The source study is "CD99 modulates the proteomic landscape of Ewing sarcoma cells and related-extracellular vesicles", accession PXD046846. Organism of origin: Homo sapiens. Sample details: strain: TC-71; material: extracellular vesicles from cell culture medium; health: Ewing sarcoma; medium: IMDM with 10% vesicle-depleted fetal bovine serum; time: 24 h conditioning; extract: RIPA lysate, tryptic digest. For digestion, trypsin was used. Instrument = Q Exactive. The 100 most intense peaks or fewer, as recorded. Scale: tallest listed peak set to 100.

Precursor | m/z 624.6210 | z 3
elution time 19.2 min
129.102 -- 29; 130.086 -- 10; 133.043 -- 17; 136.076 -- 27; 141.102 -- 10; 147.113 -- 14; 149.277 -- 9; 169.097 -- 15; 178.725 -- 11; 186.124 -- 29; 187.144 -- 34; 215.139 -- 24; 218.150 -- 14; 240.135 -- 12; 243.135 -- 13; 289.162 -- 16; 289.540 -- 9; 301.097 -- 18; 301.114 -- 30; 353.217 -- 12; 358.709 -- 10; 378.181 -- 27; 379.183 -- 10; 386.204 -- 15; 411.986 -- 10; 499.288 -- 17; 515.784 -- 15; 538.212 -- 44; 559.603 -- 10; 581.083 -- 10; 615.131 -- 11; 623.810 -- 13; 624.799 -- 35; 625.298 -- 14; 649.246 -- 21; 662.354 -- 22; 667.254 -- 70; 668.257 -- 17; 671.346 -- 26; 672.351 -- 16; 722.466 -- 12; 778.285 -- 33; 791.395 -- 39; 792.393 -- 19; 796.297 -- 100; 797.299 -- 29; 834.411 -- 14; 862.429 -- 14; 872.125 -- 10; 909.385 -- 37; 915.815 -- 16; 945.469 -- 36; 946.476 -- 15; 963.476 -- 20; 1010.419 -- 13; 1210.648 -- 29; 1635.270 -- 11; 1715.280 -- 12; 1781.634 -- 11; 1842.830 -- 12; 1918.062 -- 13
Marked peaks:
147.113	y1 +K
218.150	y2 +A
378.181	y3 +C[+57.0215]
538.212	y4 +C[+57.0215]
667.254	y5 +E
796.297	y6 +E
909.385	y7 +L
499.288	b4
662.354	b5 +Y
791.395	b6 +E
862.429	b7 +A
963.476	b8 +T
129.102	y1-H2O
130.086	y1-NH3
649.246	y5-H2O
778.285	y6-H2O
353.217	b3-NH3
945.469	b8-H2O
187.144	internal-TL-CO
215.139	internal-TL
243.135	internal-LE
133.043	imm(C(cam))
136.076	imm(Y)
379.183	y3 isotope
668.257	y5 isotope
792.393	b6 isotope
797.299	y6 isotope
946.476	b8-H2O isotope
Putative peptide: [+57.0215]-LAKEYEATLEEC[+57.0215]C[+57.0215]AK
Assignment confidence: 0.45
Close rivals: LAK[+57.0215]EYEATLEEC[+57.0215]C[+57.0215]AK 0.15; LAKE[+57.0215]YEATLEEC[+57.0215]C[+57.0215]AK 0.10
Observed mass: 1870.841 Da